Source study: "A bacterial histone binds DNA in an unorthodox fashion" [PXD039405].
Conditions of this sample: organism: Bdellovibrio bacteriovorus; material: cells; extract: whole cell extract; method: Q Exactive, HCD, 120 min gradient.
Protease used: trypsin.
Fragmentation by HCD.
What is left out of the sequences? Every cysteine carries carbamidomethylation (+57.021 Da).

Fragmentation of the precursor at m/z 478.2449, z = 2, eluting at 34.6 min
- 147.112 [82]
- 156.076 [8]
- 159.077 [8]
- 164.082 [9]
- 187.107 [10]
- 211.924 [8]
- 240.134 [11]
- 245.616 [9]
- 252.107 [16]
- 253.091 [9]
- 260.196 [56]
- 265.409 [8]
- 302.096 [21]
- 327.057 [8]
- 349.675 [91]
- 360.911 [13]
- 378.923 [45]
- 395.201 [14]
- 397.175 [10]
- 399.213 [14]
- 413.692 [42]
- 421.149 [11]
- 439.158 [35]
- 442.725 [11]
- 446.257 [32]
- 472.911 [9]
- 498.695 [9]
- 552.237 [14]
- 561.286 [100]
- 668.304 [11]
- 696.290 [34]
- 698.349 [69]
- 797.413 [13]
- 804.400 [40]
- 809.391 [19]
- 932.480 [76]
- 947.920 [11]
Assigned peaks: 147.112 (y1 +K), 260.196 (y2 +L), 446.257 (y4 +GE), 561.286 (y5 +N(deam)), 698.349 (y6 +H), 349.675 (y6^2), 797.413 (y7 +V), 399.213 (y7^2), 442.725 (y8^2 +S), 159.077 (b2 +AS), 395.201 (b4 +VH), 696.290 (b7 +N(deam)GE), 240.134 (b3-H2O), 187.107 (internal-SV), 253.091 (internal-HN(deam)), 302.096 (internal-N(deam)GE), 439.158 (internal-HN(deam)GE)
Best hit: ASVHN(deam)GELK
Confidence in the match: 99%
Theoretical neutral mass: 954.4771 Da | Precursor mass error: -1.9 ppm | Matched intensity: 62% | Cleavages seen: 7 of 8 | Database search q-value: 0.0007